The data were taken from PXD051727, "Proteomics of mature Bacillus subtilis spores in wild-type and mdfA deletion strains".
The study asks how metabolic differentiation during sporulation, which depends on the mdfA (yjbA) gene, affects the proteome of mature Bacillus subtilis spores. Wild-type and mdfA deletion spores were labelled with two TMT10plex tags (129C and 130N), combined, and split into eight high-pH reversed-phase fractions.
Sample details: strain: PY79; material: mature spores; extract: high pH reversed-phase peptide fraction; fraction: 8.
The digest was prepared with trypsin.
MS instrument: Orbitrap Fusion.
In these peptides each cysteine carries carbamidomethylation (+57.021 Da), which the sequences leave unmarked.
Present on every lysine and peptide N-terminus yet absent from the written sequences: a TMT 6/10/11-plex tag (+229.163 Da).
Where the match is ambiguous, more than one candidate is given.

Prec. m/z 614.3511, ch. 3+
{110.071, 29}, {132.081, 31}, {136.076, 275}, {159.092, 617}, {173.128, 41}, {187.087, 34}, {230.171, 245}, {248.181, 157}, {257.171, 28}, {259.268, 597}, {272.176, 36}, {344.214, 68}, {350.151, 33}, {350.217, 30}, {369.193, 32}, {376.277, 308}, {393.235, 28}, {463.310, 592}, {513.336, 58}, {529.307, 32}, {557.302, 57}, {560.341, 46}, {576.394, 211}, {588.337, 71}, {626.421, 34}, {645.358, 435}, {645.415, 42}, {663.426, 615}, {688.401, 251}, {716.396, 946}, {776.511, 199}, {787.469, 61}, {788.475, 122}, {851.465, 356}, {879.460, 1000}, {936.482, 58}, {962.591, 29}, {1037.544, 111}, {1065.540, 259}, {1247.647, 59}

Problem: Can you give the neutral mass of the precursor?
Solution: The neutral mass is 1840.031 Da, from (m/z − 1.00728) × 3.

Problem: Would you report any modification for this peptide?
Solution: No reportable modification.

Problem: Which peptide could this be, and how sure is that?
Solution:
#1 GGPFGAYWLSLSK (prob. 99%)

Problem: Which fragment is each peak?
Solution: 136.08 is Y immonium, 159.09 is W immonium, 230.17 is tag ion, 344.21 is b2, 350.15 is int(YW), 376.28 is y1, 463.31 is y2, 560.34 is a4, 576.39 is y3, 588.34 is b4, 645.36 is b5, 645.42 is y4-H2O, 663.43 is y4, 688.40 is a6, 716.40 is b6, 776.51 is y5, 851.47 is a7, 879.46 is b7, 962.59 is y6, 1037.54 is a8, 1065.54 is b8, 1247.65 is b10-H2O

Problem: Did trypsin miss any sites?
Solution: Zero missed sites.

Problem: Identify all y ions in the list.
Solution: y1, y2, y3, y4, y5 and y6.

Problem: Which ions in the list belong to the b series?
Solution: b2, b4, b5, b6, b7 and b8.